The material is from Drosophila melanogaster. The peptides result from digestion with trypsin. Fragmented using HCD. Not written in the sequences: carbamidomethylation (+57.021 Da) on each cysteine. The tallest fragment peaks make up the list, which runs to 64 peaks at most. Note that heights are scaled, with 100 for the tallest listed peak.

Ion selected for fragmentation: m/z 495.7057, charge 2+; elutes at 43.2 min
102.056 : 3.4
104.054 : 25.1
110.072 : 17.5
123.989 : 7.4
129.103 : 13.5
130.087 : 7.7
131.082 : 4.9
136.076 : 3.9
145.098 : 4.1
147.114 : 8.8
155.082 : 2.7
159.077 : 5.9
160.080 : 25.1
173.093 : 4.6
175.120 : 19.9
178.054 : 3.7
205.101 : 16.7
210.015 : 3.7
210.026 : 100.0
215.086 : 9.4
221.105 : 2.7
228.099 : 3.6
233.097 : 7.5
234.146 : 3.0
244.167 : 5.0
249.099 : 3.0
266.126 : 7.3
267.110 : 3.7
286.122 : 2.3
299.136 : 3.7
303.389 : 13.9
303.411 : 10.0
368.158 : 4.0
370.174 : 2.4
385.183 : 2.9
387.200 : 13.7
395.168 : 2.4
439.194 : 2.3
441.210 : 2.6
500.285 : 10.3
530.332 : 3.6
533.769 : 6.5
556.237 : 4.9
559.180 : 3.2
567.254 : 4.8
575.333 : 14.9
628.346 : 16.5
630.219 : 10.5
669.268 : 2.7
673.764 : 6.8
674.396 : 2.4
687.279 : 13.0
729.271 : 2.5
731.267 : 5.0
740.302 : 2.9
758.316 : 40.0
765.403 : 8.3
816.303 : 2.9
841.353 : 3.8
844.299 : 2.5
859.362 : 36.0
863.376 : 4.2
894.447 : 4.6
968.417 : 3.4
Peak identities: no ion series assigned
What it could be: no confident match
Precursor neutral mass: 989.397 Da